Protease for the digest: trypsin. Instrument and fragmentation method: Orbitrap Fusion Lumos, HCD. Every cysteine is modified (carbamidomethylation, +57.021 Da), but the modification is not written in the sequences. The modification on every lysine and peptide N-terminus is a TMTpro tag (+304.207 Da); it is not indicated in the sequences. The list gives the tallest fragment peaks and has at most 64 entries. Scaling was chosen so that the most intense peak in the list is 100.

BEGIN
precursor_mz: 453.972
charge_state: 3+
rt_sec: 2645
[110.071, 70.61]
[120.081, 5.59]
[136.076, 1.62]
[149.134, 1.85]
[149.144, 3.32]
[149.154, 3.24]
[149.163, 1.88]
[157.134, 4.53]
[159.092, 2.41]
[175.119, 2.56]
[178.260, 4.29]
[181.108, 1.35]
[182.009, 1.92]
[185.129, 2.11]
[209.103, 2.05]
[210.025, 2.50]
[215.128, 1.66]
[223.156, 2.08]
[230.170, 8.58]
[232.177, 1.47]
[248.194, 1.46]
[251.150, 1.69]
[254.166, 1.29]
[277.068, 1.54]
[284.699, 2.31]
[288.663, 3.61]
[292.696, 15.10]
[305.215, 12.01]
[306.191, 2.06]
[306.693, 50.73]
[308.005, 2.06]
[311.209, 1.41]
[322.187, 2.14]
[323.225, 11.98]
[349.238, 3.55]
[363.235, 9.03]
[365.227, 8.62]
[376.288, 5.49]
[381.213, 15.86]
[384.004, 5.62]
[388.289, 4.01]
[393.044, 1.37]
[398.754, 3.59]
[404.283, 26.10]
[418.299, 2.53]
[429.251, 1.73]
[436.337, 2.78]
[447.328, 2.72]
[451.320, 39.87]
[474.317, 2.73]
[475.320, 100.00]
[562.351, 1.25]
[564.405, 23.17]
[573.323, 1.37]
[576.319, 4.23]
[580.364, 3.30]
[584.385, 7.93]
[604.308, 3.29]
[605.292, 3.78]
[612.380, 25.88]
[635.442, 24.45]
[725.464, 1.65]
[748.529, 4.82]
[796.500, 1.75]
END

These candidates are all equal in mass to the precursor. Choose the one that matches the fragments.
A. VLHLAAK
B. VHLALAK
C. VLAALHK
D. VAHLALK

It's D: VAHLALK. How many b and y ions does each candidate match? 2 for A, 5 for B, 2 for C and 12 for D.

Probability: 99%
Peak assignments: 110.071 is immonium H, 157.134 is internal LA-CO, 181.108 is internal AH-CO, 185.129 is internal LA, 209.103 is internal AH, 223.156 is internal HL-CO, 251.150 is internal HL, 305.215 is intact tag, 306.693 is b3++, 322.187 is internal AHL, 363.235 is b4++, 376.288 is a1+, 398.754 is b5++, 404.283 is b1+, 447.328 is a2+, 451.320 is y1+, 475.320 is b2+, 564.405 is y2+, 584.385 is a3+, 612.380 is b3+, 635.442 is y3+, 725.464 is b4+, 748.529 is y4+, 796.500 is b5+